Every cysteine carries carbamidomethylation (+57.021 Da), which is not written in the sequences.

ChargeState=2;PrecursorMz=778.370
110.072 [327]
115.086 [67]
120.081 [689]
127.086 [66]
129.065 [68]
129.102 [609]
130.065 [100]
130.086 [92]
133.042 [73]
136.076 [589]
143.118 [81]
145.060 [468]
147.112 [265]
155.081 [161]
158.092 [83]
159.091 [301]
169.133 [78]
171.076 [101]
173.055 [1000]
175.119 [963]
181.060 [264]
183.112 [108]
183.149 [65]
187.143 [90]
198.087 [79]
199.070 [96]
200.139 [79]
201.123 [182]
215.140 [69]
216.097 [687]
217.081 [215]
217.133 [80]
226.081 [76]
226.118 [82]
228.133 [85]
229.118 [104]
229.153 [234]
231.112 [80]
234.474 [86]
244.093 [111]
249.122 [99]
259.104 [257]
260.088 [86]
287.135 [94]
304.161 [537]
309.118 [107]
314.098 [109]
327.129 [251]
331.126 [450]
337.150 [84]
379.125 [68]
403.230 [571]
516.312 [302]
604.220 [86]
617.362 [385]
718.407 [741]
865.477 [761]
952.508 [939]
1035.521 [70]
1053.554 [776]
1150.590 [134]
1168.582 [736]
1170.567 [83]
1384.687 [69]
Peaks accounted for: imm. F 120.081, a(1) 145.060, y(1)-17 158.092, b(1) 173.055, y(1) 175.119, internal-TL-28 187.143, internal-SQ-18 198.087, internal-DT-18 199.070, internal-VE-28 201.123, internal-TL 215.140, internal-SQ 216.097, internal-DT 217.081, internal-VE 229.118, internal-FT-18 231.112, internal-QD 244.093, internal-FT 249.122, b(2) 260.088, y(2)-17 287.135, y(2) 304.161, internal-SQD 331.126, y(3) 403.230, y(4) 516.312, b(5) 604.220, y(5) 617.362, y(6) 718.407, y(7) 865.477, y(8) 952.508, y(9) 1053.554, y(10) 1168.582
Likeliest peptide: (carb)-ESQDTSFTTLVER, probability 0.90
Modifications: carbamylation on the N-terminus | Calculated mass: 1554.7162 Da | Share of listed intensity explained: 68% | Organism: Homo sapiens

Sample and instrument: The sample was prepared from Homo sapiens. Recorded for this sample: material: lung tissue; clinical group: lung squamous cell carcinoma tumor; method: label-free LC-MS/MS, Q Exactive, basic reversed-phase fractionation; fraction: bRPLC fraction 04. The peptides come from proteins digested with trypsin. Fragment ions were generated by HCD.